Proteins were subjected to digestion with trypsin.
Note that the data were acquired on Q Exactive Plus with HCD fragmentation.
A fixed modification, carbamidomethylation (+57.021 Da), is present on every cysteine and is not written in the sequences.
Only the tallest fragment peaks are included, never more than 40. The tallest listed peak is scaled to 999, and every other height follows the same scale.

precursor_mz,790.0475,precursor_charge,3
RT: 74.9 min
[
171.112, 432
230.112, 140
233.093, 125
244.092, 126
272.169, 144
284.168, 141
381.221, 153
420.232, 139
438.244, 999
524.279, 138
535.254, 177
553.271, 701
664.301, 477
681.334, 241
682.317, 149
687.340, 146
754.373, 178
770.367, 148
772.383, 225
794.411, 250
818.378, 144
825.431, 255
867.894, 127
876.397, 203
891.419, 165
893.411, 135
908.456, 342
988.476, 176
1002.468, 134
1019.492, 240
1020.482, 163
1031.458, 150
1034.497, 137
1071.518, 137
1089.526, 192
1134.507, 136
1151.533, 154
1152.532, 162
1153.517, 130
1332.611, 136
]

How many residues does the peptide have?
It contains 21 residues.

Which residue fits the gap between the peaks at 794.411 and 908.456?
Here the gap is 114.045, a match for asparagine (N) with its residue mass of 114.043.

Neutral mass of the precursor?
Applying (m/z − 1.00728) × 3 yields 2367.121 Da.

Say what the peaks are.
mz,ion
284.168,y2
381.221,y3
438.244,y4
553.271,y5
681.334,y6
794.411,y7
908.456,y8
1151.533,y10
876.397,y15 2+
171.112,b2
754.373,b7
825.431,b8
988.476,b9
1089.526,b10
1332.611,b12
420.232,y4-H2O
535.254,y5-H2O
664.301,y6-NH3
891.419,y8-NH3
1019.492,y9-NH3
1134.507,y10-NH3
682.317,y12-NH3 2+
867.894,y15-NH3 2+
1071.518,b10-H2O
230.112,internal TQ
233.093,internal MT
244.092,internal QD
1152.532,y10 13C

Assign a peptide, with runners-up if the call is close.
GLMTTIHAYTQDQNLQDGPHK (very strong)